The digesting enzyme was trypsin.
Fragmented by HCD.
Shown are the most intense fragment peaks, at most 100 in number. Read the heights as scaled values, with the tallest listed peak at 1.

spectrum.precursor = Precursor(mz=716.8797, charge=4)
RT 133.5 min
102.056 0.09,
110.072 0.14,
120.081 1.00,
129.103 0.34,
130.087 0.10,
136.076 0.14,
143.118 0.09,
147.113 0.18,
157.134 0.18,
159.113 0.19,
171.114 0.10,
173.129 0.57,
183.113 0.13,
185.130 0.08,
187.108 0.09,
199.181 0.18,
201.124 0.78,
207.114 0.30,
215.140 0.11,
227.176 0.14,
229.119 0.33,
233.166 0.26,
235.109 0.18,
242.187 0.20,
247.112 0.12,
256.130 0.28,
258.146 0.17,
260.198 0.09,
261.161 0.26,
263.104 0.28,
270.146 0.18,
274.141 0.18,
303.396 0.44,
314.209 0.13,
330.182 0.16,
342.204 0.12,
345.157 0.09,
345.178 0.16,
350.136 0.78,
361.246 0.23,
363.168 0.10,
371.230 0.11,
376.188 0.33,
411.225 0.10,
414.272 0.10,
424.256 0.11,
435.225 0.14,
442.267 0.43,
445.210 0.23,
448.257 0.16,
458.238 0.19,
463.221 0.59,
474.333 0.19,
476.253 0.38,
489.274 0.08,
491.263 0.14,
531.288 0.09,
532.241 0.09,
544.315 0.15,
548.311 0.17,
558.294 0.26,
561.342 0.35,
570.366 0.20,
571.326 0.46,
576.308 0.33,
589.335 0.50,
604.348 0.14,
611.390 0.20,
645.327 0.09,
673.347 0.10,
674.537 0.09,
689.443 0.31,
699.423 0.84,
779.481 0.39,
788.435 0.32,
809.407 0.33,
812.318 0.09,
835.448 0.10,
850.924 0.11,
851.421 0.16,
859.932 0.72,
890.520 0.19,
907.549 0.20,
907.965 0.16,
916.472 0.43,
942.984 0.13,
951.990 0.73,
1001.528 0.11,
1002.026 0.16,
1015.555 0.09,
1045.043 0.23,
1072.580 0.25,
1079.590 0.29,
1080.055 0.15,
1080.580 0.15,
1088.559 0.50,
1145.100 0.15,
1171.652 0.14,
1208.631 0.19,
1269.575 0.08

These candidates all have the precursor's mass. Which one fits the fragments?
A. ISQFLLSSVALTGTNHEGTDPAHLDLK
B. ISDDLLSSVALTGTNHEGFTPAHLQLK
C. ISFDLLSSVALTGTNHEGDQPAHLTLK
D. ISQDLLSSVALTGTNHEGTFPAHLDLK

C, sequence ISFDLLSSVALTGTNHEGDQPAHLTLK.

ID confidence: 99%
Fragment assignments: 147.11 y1; 260.20 y2; 361.25 y3; 474.33 y4; 611.39 y5; 779.48 y7; 1079.59 y10; 1208.63 y11; 673.35 y12 2+; 809.41 y15 2+; 859.93 y16 2+; 916.47 y17 2+; 951.99 y18 2+; 1001.53 y19 2+; 1045.04 y20 2+; 1088.56 y21 2+; 1145.10 y22 2+; 201.12 b2; 463.22 b4; 576.31 b5; 129.10 y1-H2O; 130.09 y1-NH3; 242.19 y2-H2O; 890.52 y8-NH3; 531.29 y10-H2O 2+; 850.92 y16-H2O 2+; 851.42 y16-NH3 2+; 907.97 y17-NH3 2+; 942.98 y18-H2O 2+; 1080.06 y21-NH3 2+; 183.11 b2-H2O; 330.18 b3-H2O; 445.21 b4-H2O; 558.29 b5-H2O; 1015.56 b10-H2O; 173.13 a2; 435.23 a4; 548.31 a5; 143.12 int(VA-CO); 157.13 int(AL-CO); 159.11 int(SV-CO); 171.11 int(VA); 185.13 int(AL); 187.11 int(SV); 199.18 int(LL-CO); 207.11 int(SF-CO); 215.14 int(LT); 227.18 int(LL); 229.12 int(DL); 235.11 int(SF); 256.13 int(SSV-H2O); 258.15 int(SVA); 263.10 int(FD); 274.14 int(SSV); 314.21 int(LLS); 342.20 int(DLL); 345.18 int(SSVA); 350.14 int(SFD); 371.23 int(SVAL); 376.19 int(FDL); 489.27 int(FDLL); 102.06 imm(E); 110.07 imm(H); 120.08 imm(F); 1002.03 y19 2+ M+1